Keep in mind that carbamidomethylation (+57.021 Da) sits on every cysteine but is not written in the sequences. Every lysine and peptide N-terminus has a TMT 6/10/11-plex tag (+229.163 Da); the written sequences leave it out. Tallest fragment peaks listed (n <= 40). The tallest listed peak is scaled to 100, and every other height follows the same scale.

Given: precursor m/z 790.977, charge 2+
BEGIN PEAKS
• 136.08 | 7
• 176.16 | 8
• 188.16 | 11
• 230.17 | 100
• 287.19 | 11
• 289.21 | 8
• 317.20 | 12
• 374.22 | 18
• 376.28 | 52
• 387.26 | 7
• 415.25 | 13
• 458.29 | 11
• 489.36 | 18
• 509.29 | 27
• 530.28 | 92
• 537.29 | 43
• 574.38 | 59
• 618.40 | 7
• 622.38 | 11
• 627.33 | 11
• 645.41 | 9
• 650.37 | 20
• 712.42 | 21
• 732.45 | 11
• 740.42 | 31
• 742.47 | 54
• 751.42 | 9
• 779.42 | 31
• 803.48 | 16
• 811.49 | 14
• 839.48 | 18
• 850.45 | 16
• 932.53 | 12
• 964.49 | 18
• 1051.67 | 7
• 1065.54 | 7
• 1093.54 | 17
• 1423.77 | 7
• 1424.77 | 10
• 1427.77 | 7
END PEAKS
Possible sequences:
* GQDPLVPAPTK	99%
Modified residues: only the fixed ones
Formula: C66[13C]8H123N15[15N]2O20
Theoretical neutral mass: 1579.9339 Da
Explained intensity: 58%
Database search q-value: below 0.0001
From protein: Microtubule-associated protein 6 (Map6, Q7TSJ2)
Position in protein: 852-862
Protein's organism: Mus musculus
Observed mass: 1579.939 Da
Order not fixed by the main ion series: P9-T10
Fragment ions:
376.28,y1
574.38,y3
645.41,y4
742.47,y5
1051.67,y8
287.19,b1
415.25,b2
530.28,b3
627.33,b4
740.42,b5
839.48,b6
387.26,a2
712.42,a5
811.49,a6
230.17,cleaved tag
Likely interfering peptide: SGYIEANELK (2+, m/z 791.45): b2 374.22, y2 489.36, b3 537.29, y3 618.40, b4 650.37, y4 732.45, b5 779.42, y5 803.48, b6 850.45, y6 932.53, b7 964.49, b8 1093.54

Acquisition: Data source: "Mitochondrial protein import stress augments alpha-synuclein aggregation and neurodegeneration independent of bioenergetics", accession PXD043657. Organism(s): Mus musculus. Proteolytic enzyme: trypsin. Acquisition was done on Orbitrap Fusion Lumos.